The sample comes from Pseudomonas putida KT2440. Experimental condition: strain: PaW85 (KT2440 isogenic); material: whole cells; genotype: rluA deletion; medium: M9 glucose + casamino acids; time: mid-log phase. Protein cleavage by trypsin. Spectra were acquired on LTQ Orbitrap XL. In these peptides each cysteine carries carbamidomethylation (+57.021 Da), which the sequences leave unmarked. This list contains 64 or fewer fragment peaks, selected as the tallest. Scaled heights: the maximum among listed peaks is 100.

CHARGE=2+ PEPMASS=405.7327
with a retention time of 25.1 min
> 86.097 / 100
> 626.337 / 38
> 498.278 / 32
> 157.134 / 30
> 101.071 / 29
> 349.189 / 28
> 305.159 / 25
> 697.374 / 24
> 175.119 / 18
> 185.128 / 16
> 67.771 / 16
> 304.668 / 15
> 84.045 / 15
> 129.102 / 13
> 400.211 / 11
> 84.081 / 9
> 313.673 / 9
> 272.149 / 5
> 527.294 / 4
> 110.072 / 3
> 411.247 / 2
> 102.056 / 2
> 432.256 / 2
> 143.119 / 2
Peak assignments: 175.119 -> y1, 411.247 -> y3, 498.278 -> y4, 626.337 -> y5, 313.673 -> y5^2, 697.374 -> y6, 349.189 -> y6^2, 185.128 -> b2, 304.668 -> y5-H2O^2, 305.159 -> y5-NH3^2, 157.134 -> a2, 84.045 -> Imm-Q-NH3, 86.097 -> Imm-L/I, 101.071 -> Imm-Q, 110.072 -> Imm-H
Best candidate: LAQSHVR (99%)
PTMs: none | Theoretical neutral mass: 809.4508 Da | Precursor mass error: +0.1 ppm | Protein: Protein nucleotidyltransferase YdiU (ydiU, Q88CW2) | Residues: 177-183 | Observed mass: 809.451 Da